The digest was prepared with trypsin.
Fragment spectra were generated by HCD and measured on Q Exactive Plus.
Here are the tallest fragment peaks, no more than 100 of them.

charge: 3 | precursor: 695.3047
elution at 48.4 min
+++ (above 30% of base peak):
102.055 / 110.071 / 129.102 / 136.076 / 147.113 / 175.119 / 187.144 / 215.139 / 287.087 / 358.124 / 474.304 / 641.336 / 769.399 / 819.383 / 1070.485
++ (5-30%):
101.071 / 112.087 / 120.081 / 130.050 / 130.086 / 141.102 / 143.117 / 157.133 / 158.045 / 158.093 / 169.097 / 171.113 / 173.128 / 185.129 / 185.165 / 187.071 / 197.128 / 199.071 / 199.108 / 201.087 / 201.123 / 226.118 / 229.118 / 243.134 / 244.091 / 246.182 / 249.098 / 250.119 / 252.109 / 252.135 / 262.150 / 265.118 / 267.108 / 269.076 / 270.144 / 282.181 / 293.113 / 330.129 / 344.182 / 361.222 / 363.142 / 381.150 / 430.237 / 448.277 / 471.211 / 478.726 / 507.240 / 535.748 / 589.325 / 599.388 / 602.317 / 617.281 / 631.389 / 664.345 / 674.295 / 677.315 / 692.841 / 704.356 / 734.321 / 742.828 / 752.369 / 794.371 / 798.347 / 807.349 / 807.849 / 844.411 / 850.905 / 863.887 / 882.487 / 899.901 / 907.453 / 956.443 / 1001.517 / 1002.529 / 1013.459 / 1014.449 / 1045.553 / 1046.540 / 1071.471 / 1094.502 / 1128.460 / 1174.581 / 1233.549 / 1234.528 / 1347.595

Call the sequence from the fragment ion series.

The precursor, m/z 695.3047 with charge state 3+, has neutral mass 2082.892 Da.

y series, read from the C-terminus, starting from water plus a proton (19.018):
y1 175.119: +156.101 = R
y3 361.222: +186.103 = a gap (could be S + V, in either order)
y4 474.304: +113.082 = L/I
y5 589.325: +115.021 = D
y6 704.356: +115.031 = D
y7 819.383: +115.027 = D
y8 956.443: +137.060 = H
y9 1013.459: +57.016 = G
y10 1070.485: +57.026 = G
y11 1233.549: +163.064 = Y
y12 1347.595: +114.046 = N
Intact peptide (MH+) less the final y ion: 736.30 = a stretch of undetermined residues

Starting from a proton (1.007), the b series reads from the N-terminus:
b1 158.045: +157.038 = E with the terminal +27.99
b2 287.087: +129.042 = E
b3 358.124: +71.037 = A
b4 471.211: +113.087 = L/I
b(n) 1128.460: +657.249 = a stretch of undetermined residues

Between the cleavages of b 471.211 and y 1347.595, by the precursor mass: 266.10 = a gap (could be E + H, in either order)

Putting the steps together: [Formyl]-EEAL<266.10>NYGGHDDDL<186.103>R. This is not a full sequence. L stands for leucine or isoleucine, which have the same mass.

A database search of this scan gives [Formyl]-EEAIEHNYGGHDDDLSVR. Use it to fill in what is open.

- EH: calculated 266.102, observed 266.10
- SV: calculated 186.100, observed 186.103
Peptide mass: 2082.888 Da (calculated).

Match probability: 90%
Identified fragments:
| m/z | ion |
|---|---|
| 287.087 | b2+ |
| 110.071 | immonium H |
| 358.124 | b3+ |
| 102.055 | immonium E |
| 175.119 | y1+ |
| 819.383 | y7+ |
| 136.076 | immonium Y |
| 474.304 | y4+ |
| 215.139 | int IE-CO |
| 1070.485 | y10+ |
| 742.828 | y13++ |
| 704.356 | y6+ |
| 267.108 | int EH |
| 1233.549 | y11+ |
| 589.325 | y5+ |
| 674.295 | y12++ |
| 798.347 | y14-H2O++ |
| 1347.595 | y12+ |
| 130.050 | a1+ |
| 478.726 | y8++ |
| 252.109 | int HN |
| 807.849 | y14++ isotope |
| 507.240 | y9++ |
| 157.133 | int AI-CO |
| 1013.459 | y9+ |
| 807.349 | y14++ |
| 734.321 | y13-NH3++ |
| 617.281 | y11++ |
| 243.134 | int IE |
| 249.098 | int EH-H2O |
| 471.211 | b4+ |
| 158.045 | b1+ |
| 201.123 | int LS |
| 269.076 | b2-H2O+ |
| 863.887 | y15++ |
| 535.748 | y10++ |
| 381.150 | int EHN |
| 956.443 | y8+ |
| 185.129 | int AI |
| 1128.460 | b10+ |
| 330.129 | a3+ |
| 173.128 | int LS-CO |
| 112.087 | immonium R-NH3 |
| 201.087 | int EA |
| 363.142 | int EHN-H2O |
| 361.222 | y3+ |
| 229.118 | int DL |
| 158.093 | y1-NH3+ |